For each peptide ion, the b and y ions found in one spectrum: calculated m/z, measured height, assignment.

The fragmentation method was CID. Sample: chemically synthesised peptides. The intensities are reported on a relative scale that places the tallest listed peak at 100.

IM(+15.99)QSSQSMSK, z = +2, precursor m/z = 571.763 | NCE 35
234.145	6	y2+
261.127	7	b2+
334.158	1	y6++
365.185	3	y3+
377.674	3	y7++
389.185	9	b3+
441.703	42	y8++
476.217	48	b4+
515.221	50	y9++
563.249	100	b5+
580.276	2	y5+
667.308	13	y6+
754.340	12	y7+
882.399	28	y8+
909.380	4	b8+
996.412	12	b9+
1029.434	3	y9+

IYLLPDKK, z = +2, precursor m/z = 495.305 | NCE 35
147.113	2	y1+
244.147	1	y4++
275.208	39	y2+
277.155	42	b2+
300.689	1	y5++
357.231	2	y6++
390.235	39	y3+
390.239	39	b3+
438.763	15	y7++
487.287	38	y4+
503.323	17	b4+
600.372	31	y5+
600.376	31	b5+
713.456	100	y6+
715.403	32	b6+
843.497	2	b7+
876.519	9	y7+

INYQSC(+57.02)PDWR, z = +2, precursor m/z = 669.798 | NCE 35
228.134	20	b2+
361.198	59	y2+
367.158	2	y5++
391.198	20	b3+
410.674	1	y6++
474.703	2	y7++
476.225	5	y3+
519.256	18	b4+
556.235	65	y8++
573.278	100	y4+
606.288	15	b5+
613.256	15	y9++
733.309	50	y5+
766.319	28	b6+
820.341	98	y6+
863.372	1	b7+
948.399	43	y7+
978.399	32	b8+
1111.463	59	y8+
1164.478	7	b9+
1225.505	2	y9+

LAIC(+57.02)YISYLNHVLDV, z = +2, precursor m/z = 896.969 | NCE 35
298.213	2	b3+
346.197	2	y3+
405.229	1	y7++
445.266	3	y4+
458.243	3	b4+
486.761	1	y8++
530.277	5	y9++
582.325	7	y5+
621.307	17	b5+
668.351	7	y11++
674.840	4	b11++
696.367	14	y6+
724.374	75	b12++
734.391	23	b6+
748.366	17	y12++
780.916	62	b13++
804.908	20	y13++
809.452	34	y7+
821.423	35	b7+
838.429	100	b14++
840.427	9	y14++
972.515	55	y8+
984.486	16	b8+
1059.547	40	y9+
1097.570	12	b9+
1172.631	19	y10+
1211.613	3	b10+
1335.694	11	y11+
1348.672	3	b11+
1447.740	15	b12+
1495.725	10	y12+
1560.824	5	b13+
1608.809	1	y13+
1675.851	1	b14+

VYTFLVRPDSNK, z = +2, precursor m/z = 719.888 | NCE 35
261.156	5	y2+
263.139	9	b2+
348.188	43	y3+
364.187	11	b3+
408.222	2	y7++
440.258	1	b7++
463.215	3	y4+
464.764	13	y8++
488.784	1	b8++
511.255	4	b4+
538.298	21	y9++
546.298	1	b9++
560.267	57	y5+
588.822	100	y10++
624.339	15	b5+
646.835	5	b11++
670.354	50	y11++
723.408	1	b6+
815.437	74	y7+
879.509	88	b7+
928.521	46	y8+
976.561	1	b8+
1075.589	28	y9+
1091.588	92	b9+
1176.637	45	y10+
1178.620	9	b10+
1292.663	19	b11+
1339.700	2	y11+

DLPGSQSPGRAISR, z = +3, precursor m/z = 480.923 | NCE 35
175.119	1	y1+
188.121	1	y3++
229.118	15	b2+
262.151	1	y2+
301.690	1	y5++
326.171	1	b3+
330.201	1	y6++
375.235	1	y3+
378.727	1	y7++
383.193	1	b4+
422.243	3	y8++
446.272	1	y4+
470.225	1	b5+
486.273	2	y9++
498.249	1	b10++
529.789	1	y10++
533.767	1	b11++
558.299	19	y11++
590.309	2	b12++
598.283	4	b6+
602.373	1	y5+
606.826	100	y12++
633.826	1	b13++
659.395	1	y6+
663.368	1	y13++
685.315	1	b7+
756.448	1	y7+
782.368	1	b8+
843.480	1	y8+
1066.528	1	b11+